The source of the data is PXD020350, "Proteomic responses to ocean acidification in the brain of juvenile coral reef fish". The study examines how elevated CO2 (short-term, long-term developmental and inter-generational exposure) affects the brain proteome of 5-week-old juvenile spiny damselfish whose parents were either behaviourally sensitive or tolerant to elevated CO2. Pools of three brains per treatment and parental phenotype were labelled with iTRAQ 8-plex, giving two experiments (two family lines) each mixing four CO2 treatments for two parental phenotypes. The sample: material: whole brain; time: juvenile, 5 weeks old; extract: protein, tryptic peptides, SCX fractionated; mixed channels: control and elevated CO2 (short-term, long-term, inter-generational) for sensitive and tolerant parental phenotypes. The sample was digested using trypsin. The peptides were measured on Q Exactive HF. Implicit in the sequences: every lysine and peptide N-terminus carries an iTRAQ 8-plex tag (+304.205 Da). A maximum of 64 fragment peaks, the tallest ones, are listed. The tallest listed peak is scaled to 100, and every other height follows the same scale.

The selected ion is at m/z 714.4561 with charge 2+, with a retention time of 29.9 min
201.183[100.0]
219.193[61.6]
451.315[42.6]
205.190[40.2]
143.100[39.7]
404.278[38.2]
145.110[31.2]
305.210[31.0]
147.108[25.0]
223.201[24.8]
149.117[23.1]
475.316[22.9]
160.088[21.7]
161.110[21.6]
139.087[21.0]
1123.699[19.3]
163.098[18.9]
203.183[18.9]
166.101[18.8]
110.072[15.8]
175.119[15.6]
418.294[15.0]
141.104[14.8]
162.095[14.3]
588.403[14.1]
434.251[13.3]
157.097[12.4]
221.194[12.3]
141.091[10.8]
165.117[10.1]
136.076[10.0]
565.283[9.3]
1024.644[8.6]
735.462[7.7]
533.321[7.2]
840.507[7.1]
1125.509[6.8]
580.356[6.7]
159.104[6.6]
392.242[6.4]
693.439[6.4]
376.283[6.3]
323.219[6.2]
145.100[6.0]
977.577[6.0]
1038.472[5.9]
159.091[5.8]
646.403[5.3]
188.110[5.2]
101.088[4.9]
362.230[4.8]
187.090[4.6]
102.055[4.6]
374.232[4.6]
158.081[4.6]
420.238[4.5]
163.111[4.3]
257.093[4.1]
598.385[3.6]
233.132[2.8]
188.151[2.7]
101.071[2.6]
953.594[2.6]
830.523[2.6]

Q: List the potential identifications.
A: VAIFIEK
Probability: 90%
Competing matches: VALFLEK, probability 10%
These differ only by I and L, which have the same mass.

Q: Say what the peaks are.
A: {"102.055": "immonium E", "305.210": "tag ion", "376.283": "a1", "404.278": "b1", "451.315": "y1", "475.316": "b2", "580.356": "y2", "588.403": "b3", "693.439": "y3", "735.462": "b4", "840.507": "y4", "953.594": "y5"}

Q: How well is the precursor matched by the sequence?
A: Calculated m/z 714.4577 implies an error of -2.3 ppm.